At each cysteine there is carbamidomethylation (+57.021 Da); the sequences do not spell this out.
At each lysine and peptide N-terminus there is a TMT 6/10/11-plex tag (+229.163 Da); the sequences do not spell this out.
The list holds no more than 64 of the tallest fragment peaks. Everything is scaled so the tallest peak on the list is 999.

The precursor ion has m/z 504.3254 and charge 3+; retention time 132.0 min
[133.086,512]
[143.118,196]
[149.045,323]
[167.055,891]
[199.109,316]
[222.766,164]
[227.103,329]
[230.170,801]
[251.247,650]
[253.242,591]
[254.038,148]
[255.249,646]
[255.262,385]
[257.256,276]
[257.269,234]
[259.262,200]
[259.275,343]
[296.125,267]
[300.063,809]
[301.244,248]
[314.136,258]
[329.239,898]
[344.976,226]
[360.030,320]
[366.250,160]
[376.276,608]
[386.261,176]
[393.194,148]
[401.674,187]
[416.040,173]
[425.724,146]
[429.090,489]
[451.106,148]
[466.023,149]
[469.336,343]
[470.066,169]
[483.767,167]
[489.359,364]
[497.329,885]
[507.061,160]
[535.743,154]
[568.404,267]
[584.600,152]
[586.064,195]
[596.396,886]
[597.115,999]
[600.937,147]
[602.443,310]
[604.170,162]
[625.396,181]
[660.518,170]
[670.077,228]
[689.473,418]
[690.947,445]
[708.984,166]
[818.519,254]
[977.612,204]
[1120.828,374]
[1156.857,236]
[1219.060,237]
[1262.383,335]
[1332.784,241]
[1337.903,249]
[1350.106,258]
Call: VPAVPESLLK
Posterior probability: 99%
Modifications: only the fixed ones | Mass error: +0.5 ppm | Cleavages seen: 8 of 9 | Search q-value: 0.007 | From protein: Large ribosomal subunit protein uL30 (A0A3Q2CRE4) | Species: Cyprinodon variegatus | Stretches of unproven order: P2-A3
Marked peaks: {"b1": 329.239, "b4": 596.396, "b3": 497.329, "cleaved tag": 230.170, "y1": 376.276, "y4": 689.473, "y2": 489.359, "a3": 469.336, "y3": 602.443, "internal PES-H2O": 296.125, "a4": 568.404, "internal PES": 314.136, "y5": 818.519, "a1": 301.244}

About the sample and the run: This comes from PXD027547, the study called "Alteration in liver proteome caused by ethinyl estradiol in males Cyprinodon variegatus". The sample comes from Cyprinodon variegatus. Conditions of this sample: run type: fraction series; material: liver; sex: male; TMT mix: 5 ethinyl estradiol 100 ng/L pools and 5 solvent control (DMSO) pools; time: 7 days exposure. Digestion was done with trypsin. Spectrometer: LTQ Orbitrap Elite.